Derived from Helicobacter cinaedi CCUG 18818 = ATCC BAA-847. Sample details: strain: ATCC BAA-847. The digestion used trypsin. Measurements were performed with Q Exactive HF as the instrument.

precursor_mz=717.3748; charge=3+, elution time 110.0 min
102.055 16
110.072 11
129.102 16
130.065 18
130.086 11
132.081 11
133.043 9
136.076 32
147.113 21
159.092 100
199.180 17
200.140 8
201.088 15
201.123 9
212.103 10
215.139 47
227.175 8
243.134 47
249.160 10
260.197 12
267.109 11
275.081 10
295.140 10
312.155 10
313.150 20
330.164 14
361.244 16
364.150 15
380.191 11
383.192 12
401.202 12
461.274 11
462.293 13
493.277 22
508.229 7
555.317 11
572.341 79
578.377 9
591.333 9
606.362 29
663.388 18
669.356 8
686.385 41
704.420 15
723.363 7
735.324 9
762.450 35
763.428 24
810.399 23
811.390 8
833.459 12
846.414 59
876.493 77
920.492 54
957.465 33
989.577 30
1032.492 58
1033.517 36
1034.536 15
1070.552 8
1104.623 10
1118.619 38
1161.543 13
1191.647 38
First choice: LLEHLGVNLEWC[Carbamidomethyl]NPNTLK (prob. 99%)
Calculated monoisotopic mass: 2149.0990 Da
Bonds covered: 14 of 17
Protein: UDP-N-acetylglucosamine 1-carboxyvinyltransferase (murA, A0AAI8MMJ4)
Residues: 56-73
Protein's organism: Helicobacter cinaedi
Residues whose order the peaks leave open: E3-H4, P14-N15
What each peak is: imm W at 159.092, y5 at 572.341, b8 at 876.493, y7 at 846.414, y8 at 1032.492, int(TL) at 215.139, y6 at 686.385, b10 at 1118.619, b7 at 762.450, b9 at 989.577, b5 at 606.362, b4 at 493.277, y1 at 147.113, int(PNT) at 313.150, b6 at 663.388, a2 at 199.180, y1-H2O at 129.102, y3 at 361.244, imm E at 102.055, y9 at 1161.543, y2 at 260.197, y1-NH3 at 130.086, int(EH) at 267.109, y5-NH3 at 555.317, imm H at 110.072, int(LEH) at 380.191, int(PNT-H2O) at 295.140, int(C[Carbamidomethyl]N) at 275.081, int(NP) at 212.103, imm C(cam) at 133.043, y6-NH3 at 669.356, b2 at 227.175
Another precursor seems to contribute: IESALSELETTLK/2 at m/z 717.39, with b2 at 243.134, b3 at 330.164, b4 at 401.202, y4 at 462.293, y5 at 591.333, y6 at 704.420, y7 at 833.459, y8 at 920.492, y11 at 1191.647